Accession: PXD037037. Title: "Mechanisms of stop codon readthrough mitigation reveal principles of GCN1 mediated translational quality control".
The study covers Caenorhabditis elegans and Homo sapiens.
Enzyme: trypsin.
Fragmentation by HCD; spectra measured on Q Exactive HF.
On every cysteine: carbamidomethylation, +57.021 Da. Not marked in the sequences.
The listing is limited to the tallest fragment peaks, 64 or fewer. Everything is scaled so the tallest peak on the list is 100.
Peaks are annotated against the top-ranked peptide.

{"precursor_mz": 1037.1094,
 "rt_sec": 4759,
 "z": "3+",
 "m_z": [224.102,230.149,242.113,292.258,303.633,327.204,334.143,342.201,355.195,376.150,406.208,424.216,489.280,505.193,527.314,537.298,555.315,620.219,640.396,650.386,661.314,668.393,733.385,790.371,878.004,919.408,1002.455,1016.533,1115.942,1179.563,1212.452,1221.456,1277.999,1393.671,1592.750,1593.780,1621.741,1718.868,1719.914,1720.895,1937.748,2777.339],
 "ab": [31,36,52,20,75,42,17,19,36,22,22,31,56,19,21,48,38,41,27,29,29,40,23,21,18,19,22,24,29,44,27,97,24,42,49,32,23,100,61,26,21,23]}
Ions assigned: 489.280 (y4) | 661.314 (y6) | 790.371 (y7) | 919.408 (y8) | 1937.748 (y16) | 1221.456 (y20^2) | 1277.999 (y21^2) | 242.113 (b3) | 355.195 (b4) | 555.315 (b6) | 668.393 (b7) | 1212.452 (y20-H2O^2) | 224.102 (b3-H2O) | 424.216 (b5-H2O) | 537.298 (b6-H2O) | 650.386 (b7-H2O) | 327.204 (a4) | 527.314 (a6) | 640.396 (a7) | 376.150 (int(PDY)) | 505.193 (int(PDYE)) | 620.219 (int(PDYED))
First choice: PSGLSLLPDYEDEEEEEEEEEGDGERK, 90%
Formula: C128H193N31O59; Error: +0.3 ppm; Matched intensity: 52%; Bonds covered: 9 of 26; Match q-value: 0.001; Protein: Zinc finger protein 830 (ZNF830, Q96NB3); Position in protein: 150-176; Taxon: Homo sapiens; Order not shown by the fragments: P1-G3, S5-L6, P8-E11, D12-E19, G22-D23, G24-K27